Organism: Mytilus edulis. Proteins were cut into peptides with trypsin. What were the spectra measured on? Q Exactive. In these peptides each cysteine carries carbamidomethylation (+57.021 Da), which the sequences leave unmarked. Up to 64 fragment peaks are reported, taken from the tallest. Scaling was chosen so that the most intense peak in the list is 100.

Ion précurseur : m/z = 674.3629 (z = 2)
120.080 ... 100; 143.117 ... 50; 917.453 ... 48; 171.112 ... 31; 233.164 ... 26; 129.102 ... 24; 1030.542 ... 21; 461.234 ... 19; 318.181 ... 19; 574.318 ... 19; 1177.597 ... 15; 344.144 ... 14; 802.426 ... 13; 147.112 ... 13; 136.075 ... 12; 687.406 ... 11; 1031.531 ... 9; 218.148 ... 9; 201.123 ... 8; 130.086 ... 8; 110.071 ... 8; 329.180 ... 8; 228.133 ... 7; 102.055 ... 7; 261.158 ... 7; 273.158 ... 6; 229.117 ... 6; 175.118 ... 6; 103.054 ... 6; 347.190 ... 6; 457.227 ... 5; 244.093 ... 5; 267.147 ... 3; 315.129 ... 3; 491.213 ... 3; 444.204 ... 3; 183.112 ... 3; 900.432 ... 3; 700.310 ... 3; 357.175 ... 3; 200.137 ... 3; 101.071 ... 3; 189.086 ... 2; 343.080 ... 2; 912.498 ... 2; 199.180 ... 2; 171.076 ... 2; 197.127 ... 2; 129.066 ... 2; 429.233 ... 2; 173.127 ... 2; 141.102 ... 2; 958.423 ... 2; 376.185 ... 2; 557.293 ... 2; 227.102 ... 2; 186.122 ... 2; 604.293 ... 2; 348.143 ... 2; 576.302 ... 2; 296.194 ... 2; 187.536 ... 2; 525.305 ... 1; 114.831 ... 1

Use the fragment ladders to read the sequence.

Precursor: m/z 674.3629; charge: 2+; neutral mass: 1346.711 Da.

Take water plus a proton (19.018) as the start and read the y series from the C-terminus:
y1 147.112: +128.094 = K
y2 218.148: +71.036 = A
y3 347.190: +129.042 = E
y4 461.234: +114.044 = N
y5 574.318: +113.084 = L/I
y6 687.406: +113.088 = L/I
y7 802.426: +115.020 = D
y8 917.453: +115.027 = D
y9 1030.542: +113.089 = L/I
y10 1177.597: +147.055 = F
From the final y ion to the full peptide (MH+): 170.12 = tentatively A + V, or G + L/I, order unknown

Beginning at a proton (1.007), read the b ions from the N-terminus:
b2 171.112: +170.105 = tentatively A + V, or G + L/I, order unknown
b3 318.181: +147.069 = F

From these steps alone: {170.105}FLDDLLNEAK. Mass does not tell L from I, so L stands for either.

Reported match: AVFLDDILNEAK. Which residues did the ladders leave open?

AV weighs 170.106, for the gap of 170.105.
Its calculated mass is 1346.708 Da, and the precursor gives 1346.711.

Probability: 0.99
Interpreted peaks: 147.112 -> y1 | 218.148 -> y2 | 347.190 -> y3 | 461.234 -> y4 | 574.318 -> y5 | 687.406 -> y6 | 802.426 -> y7 | 917.453 -> y8 | 1030.542 -> y9 | 1177.597 -> y10 | 171.112 -> b2 | 318.181 -> b3 | 129.102 -> y1-H2O | 130.086 -> y1-NH3 | 200.137 -> y2-H2O | 201.123 -> y2-NH3 | 329.180 -> y3-H2O | 444.204 -> y4-NH3 | 557.293 -> y5-NH3 | 900.432 -> y8-NH3 | 143.117 -> a2 | 228.133 -> int. LN | 229.117 -> int. LD | 233.164 -> int. FL-CO | 244.093 -> int. NE | 261.158 -> int. FL | 315.129 -> int. NEA | 344.144 -> int. LDD | 357.175 -> int. LNE | 376.185 -> int. FLD | 457.227 -> int. LDDI | 491.213 -> int. FLDD | 102.055 -> imm E | 120.080 -> imm F